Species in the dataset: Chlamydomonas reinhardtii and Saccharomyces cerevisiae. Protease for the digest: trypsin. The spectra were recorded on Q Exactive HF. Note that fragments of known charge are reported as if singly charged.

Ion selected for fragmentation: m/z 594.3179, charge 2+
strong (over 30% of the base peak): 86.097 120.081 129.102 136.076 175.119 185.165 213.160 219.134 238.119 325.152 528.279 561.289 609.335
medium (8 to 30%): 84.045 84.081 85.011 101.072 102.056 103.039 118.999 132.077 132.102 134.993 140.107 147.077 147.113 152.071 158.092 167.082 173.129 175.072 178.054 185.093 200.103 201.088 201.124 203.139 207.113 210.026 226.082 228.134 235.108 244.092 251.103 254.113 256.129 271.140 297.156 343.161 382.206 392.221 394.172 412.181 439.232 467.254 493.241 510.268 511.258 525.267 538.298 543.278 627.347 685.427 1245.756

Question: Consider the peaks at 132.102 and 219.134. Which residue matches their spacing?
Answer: For a gap of 87.032, the match is serine (S), with residue mass 87.032.

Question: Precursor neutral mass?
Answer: M = (m/z − 1.00728) × 2 = 1186.621 Da.

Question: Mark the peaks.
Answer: 132.102 is y_1+ +L | 219.134 is y_2+ +S | 561.289 is y_6+ | 200.103 is b_2+ +QA | 271.140 is b_3+ +A | 528.279 is b_6+ +ASV | 627.347 is b_7+ +V | 201.124 is y_2-H2O+ | 543.278 is y_6-H2O+ | 254.113 is b_3-NH3+ | 325.152 is b_4-NH3+ | 412.181 is b_5-NH3+ | 510.268 is b_6-H2O+ | 609.335 is b_7-H2O+ | 101.072 is a_1+ | 238.119 is internal PSA-H2O | 256.129 is internal PSA | 343.161 is internal PSAS | 84.045 is Q-NH3 immonium | 86.097 is L/I immonium

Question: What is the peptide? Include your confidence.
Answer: QAAASVVPSASSL
Match probability: 99%
Close rivals: none

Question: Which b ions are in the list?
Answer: b2, b3, b6 and b7.

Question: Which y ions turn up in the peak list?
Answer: y1, y2 and y6.

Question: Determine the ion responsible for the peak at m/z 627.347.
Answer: Peak m/z 627.347 -> b_7+: the first 7 residues (QAAASVV), charge 1+.

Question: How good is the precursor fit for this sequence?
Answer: Theoretical m/z 594.3170; mass error +1.6 ppm.